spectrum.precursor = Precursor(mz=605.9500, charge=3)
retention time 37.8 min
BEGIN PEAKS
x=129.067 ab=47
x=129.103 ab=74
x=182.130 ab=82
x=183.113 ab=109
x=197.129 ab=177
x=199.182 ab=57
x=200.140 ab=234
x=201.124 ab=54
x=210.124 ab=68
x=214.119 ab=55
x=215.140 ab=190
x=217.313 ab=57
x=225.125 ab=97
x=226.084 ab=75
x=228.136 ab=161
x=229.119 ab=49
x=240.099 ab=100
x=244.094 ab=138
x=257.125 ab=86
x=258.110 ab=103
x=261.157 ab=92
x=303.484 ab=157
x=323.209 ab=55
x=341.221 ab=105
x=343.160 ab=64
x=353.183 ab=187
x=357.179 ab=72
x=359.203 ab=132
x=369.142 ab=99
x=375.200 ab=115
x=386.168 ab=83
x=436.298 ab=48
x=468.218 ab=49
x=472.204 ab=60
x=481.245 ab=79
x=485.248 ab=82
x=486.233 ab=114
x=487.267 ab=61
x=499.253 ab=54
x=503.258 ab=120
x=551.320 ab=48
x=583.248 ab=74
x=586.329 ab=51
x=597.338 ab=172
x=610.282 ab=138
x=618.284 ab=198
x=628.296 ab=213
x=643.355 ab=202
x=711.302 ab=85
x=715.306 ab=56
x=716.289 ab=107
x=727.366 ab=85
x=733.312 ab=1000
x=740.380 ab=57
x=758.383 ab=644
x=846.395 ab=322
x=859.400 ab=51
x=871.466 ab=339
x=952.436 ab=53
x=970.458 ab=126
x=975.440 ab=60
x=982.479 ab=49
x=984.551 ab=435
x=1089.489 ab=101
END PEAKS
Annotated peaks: 261.157 y2, 375.200 y3, 503.258 y4, 618.284 y5, 733.312 y6, 846.395 y7, 975.440 y8, 1089.489 y9, 499.253 b4, 628.296 b5, 727.366 b6, 970.458 b8, 129.103 y1-H2O, 485.248 y4-H2O, 486.233 y4-NH3, 715.306 y6-H2O, 716.289 y6-NH3, 225.125 b2-H2O, 353.183 b3-H2O, 481.245 b4-H2O, 610.282 b5-H2O, 952.436 b8-H2O, 215.140 a2, 201.124 EV-CO internal, 214.119 VN internal, 226.084 NE-H2O internal, 229.119 EV internal, 240.099 QE-H2O internal, 244.094 NE internal, 257.125 QQ internal, 258.110 QE internal, 343.160 EVN internal, 357.179 QEV internal, 386.168 QQE internal, 472.204 EVNE internal
Rank 1: EIQQEVNEIDDQNNK
Assignment confidence: secure
Modified residues: none
Elemental formula: C73H118N22O32
Monoisotopic mass: 1814.8282 Da
Intensity explained: 54%
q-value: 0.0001
Protein's organism: Drosophila melanogaster
Probable co-eluting peptide: QVLLNGVQPSR, charge 2, m/z 605.85; its peaks: 228.136 b2, 341.221 b3, 359.203 y3, 487.267 y4, 586.329 y5, 643.355 y6

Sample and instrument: organism=Drosophila melanogaster. The digesting enzyme was trypsin. The spectra come from Q Exactive HF, and fragmentation was by HCD.